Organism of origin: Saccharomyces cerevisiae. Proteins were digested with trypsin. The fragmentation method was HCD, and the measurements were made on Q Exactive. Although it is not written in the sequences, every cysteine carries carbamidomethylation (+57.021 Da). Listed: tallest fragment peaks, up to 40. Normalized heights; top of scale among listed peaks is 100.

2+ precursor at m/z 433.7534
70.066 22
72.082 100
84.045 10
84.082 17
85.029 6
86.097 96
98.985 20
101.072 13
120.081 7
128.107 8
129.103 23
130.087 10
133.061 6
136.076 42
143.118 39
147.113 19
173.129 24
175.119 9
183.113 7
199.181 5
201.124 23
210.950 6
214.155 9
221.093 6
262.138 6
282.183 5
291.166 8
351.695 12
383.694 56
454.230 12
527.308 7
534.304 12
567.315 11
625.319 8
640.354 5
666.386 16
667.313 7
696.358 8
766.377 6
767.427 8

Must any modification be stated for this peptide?
No, nothing to report.

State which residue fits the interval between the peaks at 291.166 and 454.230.
Delta = 163.064; match: tyrosine (Y) (residue mass 163.063).

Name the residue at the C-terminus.
Lysine, symbol K.

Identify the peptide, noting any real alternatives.
VTVLYSGK (firm)

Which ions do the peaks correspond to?
72.082 (imm V), 84.082 (imm K-NH3), 86.097 (imm L/I), 129.103 (y1-H2O), 130.087 (y1-NH3), 136.076 (imm Y), 147.113 (y1), 173.129 (a2), 183.113 (b2-H2O), 201.124 (b2), 282.183 (b3-H2O), 291.166 (y3), 454.230 (y4), 567.315 (y5), 666.386 (y6), 767.427 (y7)

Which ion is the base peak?
Identity of m/z 72.082: imm V - the immonium ion of valine.

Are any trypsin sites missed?
Missed cleavages: none.

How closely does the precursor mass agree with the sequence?
By calculation the m/z is 433.7527, which means an error of +1.5 ppm.

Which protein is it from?
Protein SNQ2 (SNQ2, P32568), residues 380 to 387.